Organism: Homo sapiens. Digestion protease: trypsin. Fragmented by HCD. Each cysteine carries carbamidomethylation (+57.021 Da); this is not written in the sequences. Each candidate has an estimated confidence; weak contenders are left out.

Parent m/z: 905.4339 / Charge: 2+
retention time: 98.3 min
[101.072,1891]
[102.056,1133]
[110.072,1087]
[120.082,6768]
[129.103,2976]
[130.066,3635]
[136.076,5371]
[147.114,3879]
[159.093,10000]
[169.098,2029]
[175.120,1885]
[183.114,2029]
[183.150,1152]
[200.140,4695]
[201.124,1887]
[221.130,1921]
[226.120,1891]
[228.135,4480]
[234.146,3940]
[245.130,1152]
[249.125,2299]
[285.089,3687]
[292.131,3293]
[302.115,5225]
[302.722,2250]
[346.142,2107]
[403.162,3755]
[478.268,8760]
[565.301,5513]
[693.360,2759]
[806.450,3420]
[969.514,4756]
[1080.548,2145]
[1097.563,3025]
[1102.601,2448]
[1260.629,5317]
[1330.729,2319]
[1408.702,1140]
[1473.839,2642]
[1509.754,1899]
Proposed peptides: {"WN[Deamidated]TFYQYLQSPFSK": "almost certain, 99%"}
Error: +6.8 ppm; Bonds covered: 11 of 13; Protein: Protein LEG1 homolog (LEG1, Q6P5S2); Residues: 186-199; Taxon: Homo sapiens; Observed mass: 1808.853 Da
Identified fragments:
[101.072,1891] = imm. Q
[102.056,1133] = ?
[110.072,1087] = ?
[120.082,6768] = imm. F
[129.103,2976] = y1-H2O
[130.066,3635] = ?
[136.076,5371] = imm. Y
[147.114,3879] = y1
[159.093,10000] = imm. W
[169.098,2029] = ?
[175.120,1885] = ?
[183.114,2029] = ?
[183.150,1152] = ?
[200.140,4695] = ?
[201.124,1887] = ?
[221.130,1921] = int(TF-CO)
[226.120,1891] = ?
[228.135,4480] = ?
[234.146,3940] = y2
[245.130,1152] = int(PF)
[249.125,2299] = int(TF)
[285.089,3687] = b2-NH3
[292.131,3293] = int(YQ)
[302.115,5225] = b2
[302.722,2250] = ?
[346.142,2107] = ?
[403.162,3755] = b3
[478.268,8760] = y4
[565.301,5513] = y5
[693.360,2759] = y6
[806.450,3420] = y7
[969.514,4756] = y8
[1080.548,2145] = y9-NH3
[1097.563,3025] = y9
[1102.601,2448] = ?
[1260.629,5317] = y10
[1330.729,2319] = ?
[1408.702,1140] = ?
[1473.839,2642] = ?
[1509.754,1899] = ?